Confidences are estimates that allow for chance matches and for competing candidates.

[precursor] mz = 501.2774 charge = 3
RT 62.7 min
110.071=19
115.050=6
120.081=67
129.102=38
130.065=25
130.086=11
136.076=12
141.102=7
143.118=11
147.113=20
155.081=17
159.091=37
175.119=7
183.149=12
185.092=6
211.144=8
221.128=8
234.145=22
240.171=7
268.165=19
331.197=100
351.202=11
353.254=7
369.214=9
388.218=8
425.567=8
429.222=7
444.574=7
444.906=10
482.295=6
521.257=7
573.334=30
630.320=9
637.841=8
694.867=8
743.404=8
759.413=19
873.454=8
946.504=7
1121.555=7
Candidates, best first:
#1 LPGITFNWK(gg)PSK (confidence 99%)
Modified residues: a diglycine remnant of ubiquitin on K9; Monoisotopic mass: 1500.8089 Da; Explained intensity: 73%; Backbone bonds with an ion: 10 of 11; Source protein: C-type lectin domain family 4 member D (Clec4d, Q9Z2H6); Protein's organism: Mus musculus; Residues the ladder does not order: I4-T5
Peaks accounted for: 331.197 y3 | 120.081 immonium F | 129.102 y1-H2O | 159.091 immonium W | 573.334 y4 | 234.145 y2 | 147.113 y1 | 759.413 y5 | 268.165 b3 | 155.081 int PG | 183.149 a2 | 130.086 y1-NH3 | 369.214 int PGIT | 630.320 int PGITFN | 211.144 b2 | 694.867 y11(2+) | 873.454 y6 | 743.404 b7 | 240.171 a3 | 429.222 int WK(gg) | 482.295 b5 | 185.092 int PS

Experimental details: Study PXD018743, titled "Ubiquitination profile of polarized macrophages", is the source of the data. The sample comes from Mus musculus. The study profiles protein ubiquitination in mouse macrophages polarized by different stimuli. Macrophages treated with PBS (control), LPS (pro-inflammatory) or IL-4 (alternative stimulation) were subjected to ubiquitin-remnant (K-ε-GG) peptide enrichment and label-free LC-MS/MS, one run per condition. Experimental condition: material: macrophages; treatment: lipopolysaccharide; extract: K-ε-GG ubiquitin remnant peptide enrichment. Protease used: trypsin. Acquired on Q Exactive with HCD.